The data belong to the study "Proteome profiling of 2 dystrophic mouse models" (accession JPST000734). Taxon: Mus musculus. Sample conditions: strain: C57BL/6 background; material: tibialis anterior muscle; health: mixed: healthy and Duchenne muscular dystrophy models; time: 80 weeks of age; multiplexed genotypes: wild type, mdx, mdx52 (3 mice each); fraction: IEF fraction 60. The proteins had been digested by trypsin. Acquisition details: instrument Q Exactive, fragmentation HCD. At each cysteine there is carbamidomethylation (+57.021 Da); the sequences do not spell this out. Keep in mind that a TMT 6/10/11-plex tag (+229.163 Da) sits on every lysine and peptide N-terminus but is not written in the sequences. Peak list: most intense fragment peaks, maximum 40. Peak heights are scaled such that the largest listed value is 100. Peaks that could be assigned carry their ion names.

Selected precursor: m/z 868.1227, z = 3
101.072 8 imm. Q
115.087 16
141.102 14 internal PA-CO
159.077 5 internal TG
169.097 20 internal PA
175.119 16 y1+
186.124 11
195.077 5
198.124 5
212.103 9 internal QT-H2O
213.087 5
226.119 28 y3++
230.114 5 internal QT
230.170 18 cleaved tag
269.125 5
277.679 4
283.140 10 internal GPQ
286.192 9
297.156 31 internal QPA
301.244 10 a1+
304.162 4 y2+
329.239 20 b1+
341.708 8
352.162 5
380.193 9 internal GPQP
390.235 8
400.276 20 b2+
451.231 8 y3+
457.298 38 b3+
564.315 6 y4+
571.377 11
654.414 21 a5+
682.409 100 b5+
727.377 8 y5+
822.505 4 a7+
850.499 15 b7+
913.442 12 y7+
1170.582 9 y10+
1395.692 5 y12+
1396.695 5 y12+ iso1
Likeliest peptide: VAGPQPAQTGAPQGSLGEYLFER, 99%
Mods: only the fixed ones
Elemental formula: C113[13C]4H181N30[15N]O36
Neutral mass: 2601.346 Da